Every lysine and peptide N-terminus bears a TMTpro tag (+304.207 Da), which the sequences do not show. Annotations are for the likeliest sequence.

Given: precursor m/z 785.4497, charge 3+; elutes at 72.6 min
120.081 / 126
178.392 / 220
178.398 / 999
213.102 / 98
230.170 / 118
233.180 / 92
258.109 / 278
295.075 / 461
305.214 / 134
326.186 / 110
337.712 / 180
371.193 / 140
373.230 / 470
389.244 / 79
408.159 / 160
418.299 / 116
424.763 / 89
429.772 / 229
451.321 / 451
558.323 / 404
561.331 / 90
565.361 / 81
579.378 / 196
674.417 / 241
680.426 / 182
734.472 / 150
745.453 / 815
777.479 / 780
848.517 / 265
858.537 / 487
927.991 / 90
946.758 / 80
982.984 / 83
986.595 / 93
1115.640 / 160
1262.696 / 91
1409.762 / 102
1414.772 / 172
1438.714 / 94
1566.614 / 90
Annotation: 451.32 [y_1] | 579.38 [y_3] | 680.43 [y_4] | 777.48 [y_5] | 389.24 [y_5(2+)] | 848.52 [y_6] | 424.76 [y_6(2+)] | 561.33 [b_4] | 674.42 [b_5] | 745.45 [b_6] | 858.54 [b_7] | 986.60 [b_8] | 1115.64 [b_9] | 1262.70 [b_10] | 258.11 [int(QE)] | 371.19 [int(LQE)] | 408.16 [int(EFM)] | 120.08 [immonium F] | 305.21 [tag ion]
First choice: AGGALALQEFMIAPTGAK
Probability correct: 0.99
Modifications: only the fixed ones
Formula: C94[13C]14H178N22[15N]4O29S
Precursor mass error: -2.2 ppm
Matched intensity: 52%
Bond coverage: 12 of 17
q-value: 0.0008
Specificity: one end was not made by the enzyme
Stretches of unproven order: A1-A4, M11-I12, G16-A17

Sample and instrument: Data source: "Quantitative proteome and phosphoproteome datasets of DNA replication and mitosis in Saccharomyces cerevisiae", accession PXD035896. Sample species: Saccharomyces cerevisiae. Cells harvested by centrifugation, rinsed with 20% TCA, digested, TMT-labelled and multiplexed; proteome and phosphopeptide-enriched fractions analysed on Orbitrap Fusion Lumos and Orbitrap Eclipse. Sample details: strain: W303; material: cells; genotype: wild type; medium: YEPD (yeast extract, peptone, glucose); method: TMT isobaric labelling. Peptides were produced with trypsin as the protease. Frag. method: HCD.